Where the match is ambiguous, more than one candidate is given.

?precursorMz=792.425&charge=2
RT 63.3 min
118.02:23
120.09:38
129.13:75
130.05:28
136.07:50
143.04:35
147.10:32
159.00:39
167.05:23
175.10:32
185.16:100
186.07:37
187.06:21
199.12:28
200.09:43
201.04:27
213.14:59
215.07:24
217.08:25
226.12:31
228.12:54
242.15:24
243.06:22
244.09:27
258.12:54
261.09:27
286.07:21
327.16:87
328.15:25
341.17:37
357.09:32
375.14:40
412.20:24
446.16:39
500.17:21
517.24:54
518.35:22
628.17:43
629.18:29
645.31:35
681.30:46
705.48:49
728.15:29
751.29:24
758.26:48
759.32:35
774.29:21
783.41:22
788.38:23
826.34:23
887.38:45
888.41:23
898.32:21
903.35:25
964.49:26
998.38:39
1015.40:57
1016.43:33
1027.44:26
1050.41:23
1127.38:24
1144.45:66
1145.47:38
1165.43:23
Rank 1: VINLEQELQAANNK - 99%
Formula: C67H114N20O24
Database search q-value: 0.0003
Taxon: Exaiptasia diaphana
Precursor neutral mass: 1582.835 Da
Residues whose order the peaks leave open: V1-I2
Annotation: [(129.13, "y1-H2O"), (147.10, "y1"), (185.16, "a2"), (213.14, "b2"), (244.09, "y2-NH3"), (261.09, "y2"), (327.16, "b3"), (357.09, "y3-H2O"), (375.14, "y3"), (412.20, "a4"), (446.16, "y4"), (500.17, "y5-NH3"), (517.24, "y5"), (518.35, "y5 isotope"), (645.31, "y6"), (758.26, "y7"), (783.41, "precursor-H2O(2+)"), (826.34, "b7"), (887.38, "y8"), (888.41, "y8 isotope"), (1015.40, "y9"), (1016.43, "y9 isotope"), (1050.41, "b9-NH3"), (1127.38, "y10-NH3"), (1144.45, "y10"), (1145.47, "y10 isotope")]

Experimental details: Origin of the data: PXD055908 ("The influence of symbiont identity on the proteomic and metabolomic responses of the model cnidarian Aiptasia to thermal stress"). The biological source of the sample is Exaiptasia diaphana. Experimental condition: material: host tissue fraction (symbionts removed). Cleavage enzyme: trypsin. Mass spectrometer Orbitrap Fusion Lumos, fragmentation HCD. Fragment m/z values are accurate only to about 0.5.